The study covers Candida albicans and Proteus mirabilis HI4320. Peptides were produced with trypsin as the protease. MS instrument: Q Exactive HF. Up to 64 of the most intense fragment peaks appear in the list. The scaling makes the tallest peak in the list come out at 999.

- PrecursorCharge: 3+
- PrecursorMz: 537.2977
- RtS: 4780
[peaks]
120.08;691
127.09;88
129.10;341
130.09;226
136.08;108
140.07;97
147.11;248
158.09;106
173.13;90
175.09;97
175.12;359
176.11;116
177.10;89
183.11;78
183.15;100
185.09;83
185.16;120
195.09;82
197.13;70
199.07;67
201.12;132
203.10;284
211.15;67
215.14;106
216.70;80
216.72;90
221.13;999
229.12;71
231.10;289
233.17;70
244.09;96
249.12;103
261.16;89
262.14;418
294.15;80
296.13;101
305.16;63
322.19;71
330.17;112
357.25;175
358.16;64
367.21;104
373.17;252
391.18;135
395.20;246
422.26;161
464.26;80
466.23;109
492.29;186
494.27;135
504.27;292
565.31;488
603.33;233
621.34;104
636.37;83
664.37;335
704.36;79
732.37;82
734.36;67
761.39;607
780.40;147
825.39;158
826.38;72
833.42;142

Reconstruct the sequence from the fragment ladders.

With m/z 537.2977 and charge 3+, the precursor has a neutral mass of 1608.871 Da.

y series read C-terminus first; origin at water plus a proton (19.018):
y1 147.11: +128.09 = K
y2 262.14: +115.03 = D
y3 391.18: +129.04 = E
y4 504.27: +113.09 = L/I
y5 603.33: +99.06 = V
y6 732.37: +129.04 = E
y7 833.42: +101.05 = T
Intact peptide (MH+) less the final y ion: 776.46 = an open gap

b ions in order from the N-terminus, measured from a proton (1.007):
b2 201.12: +200.11 = possibly L/I + S, or T + V
b4 395.20: +194.08 = possibly G + H
b5 494.27: +99.07 = V
b6 565.31: +71.04 = A
b7 664.37: +99.06 = V

Across the two ladders, b 664.37 to the complement of y 833.42: 113.10 = L/I

Result: [gap 200.11][gap 194.08]VAVLTEVLEDK, incomplete where a mass is shown. Each L may be isoleucine.

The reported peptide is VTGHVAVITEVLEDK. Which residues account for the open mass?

VT accounts for the 200.11 gap (calc. 200.116).
GH accounts for the 194.08 gap (calc. 194.080).
Calculated mass 1608.872 Da; observed 1608.871 Da.

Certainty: 99%
Peak identities:
| m/z | ion |
|---|---|
| 129.10 | y1-H2O |
| 130.09 | y1-NH3 |
| 147.11 | y1 |
| 173.13 | a2 |
| 183.11 | b2-H2O |
| 201.12 | b2 |
| 262.14 | y2 |
| 294.15 | internal-GHV |
| 296.13 | internal-TGH |
| 330.17 | internal-TEV |
| 358.16 | internal-LED |
| 367.21 | a4 |
| 373.17 | y3-H2O |
| 391.18 | y3 |
| 395.20 | b4 |
| 494.27 | b5 |
| 504.27 | y4 |
| 565.31 | b6 |
| 603.33 | y5 |
| 664.37 | b7 |
| 732.37 | y6 |
| 833.42 | y7 |